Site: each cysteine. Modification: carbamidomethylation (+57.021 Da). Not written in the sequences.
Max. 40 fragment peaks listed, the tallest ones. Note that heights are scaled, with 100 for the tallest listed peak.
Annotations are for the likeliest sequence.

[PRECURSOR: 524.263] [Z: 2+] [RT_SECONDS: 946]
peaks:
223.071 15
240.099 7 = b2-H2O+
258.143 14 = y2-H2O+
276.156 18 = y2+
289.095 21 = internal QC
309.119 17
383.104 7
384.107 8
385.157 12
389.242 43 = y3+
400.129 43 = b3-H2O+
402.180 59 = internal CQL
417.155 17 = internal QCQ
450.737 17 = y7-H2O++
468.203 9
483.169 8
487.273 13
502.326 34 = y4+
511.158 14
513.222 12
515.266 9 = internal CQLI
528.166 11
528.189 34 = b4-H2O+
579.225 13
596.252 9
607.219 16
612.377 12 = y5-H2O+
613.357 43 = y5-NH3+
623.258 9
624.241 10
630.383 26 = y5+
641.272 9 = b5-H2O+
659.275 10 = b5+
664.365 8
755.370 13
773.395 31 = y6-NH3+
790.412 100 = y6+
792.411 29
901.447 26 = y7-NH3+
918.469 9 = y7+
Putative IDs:
#1 EQCQLIEK | 99%
Mods: only the fixed ones
Calculated monoisotopic mass: 1046.5066 Da
Intensity explained: 71%
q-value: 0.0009

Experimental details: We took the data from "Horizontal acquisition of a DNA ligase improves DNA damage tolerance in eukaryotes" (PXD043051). Sample species: Adineta vaga. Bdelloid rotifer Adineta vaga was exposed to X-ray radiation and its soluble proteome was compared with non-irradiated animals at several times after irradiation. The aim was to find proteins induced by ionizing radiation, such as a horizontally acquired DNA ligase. Conditions of this sample: material: whole animal soluble protein extract. Proteolytic enzyme: trypsin. The experiment used timsTOF Pro as its mass spectrometer.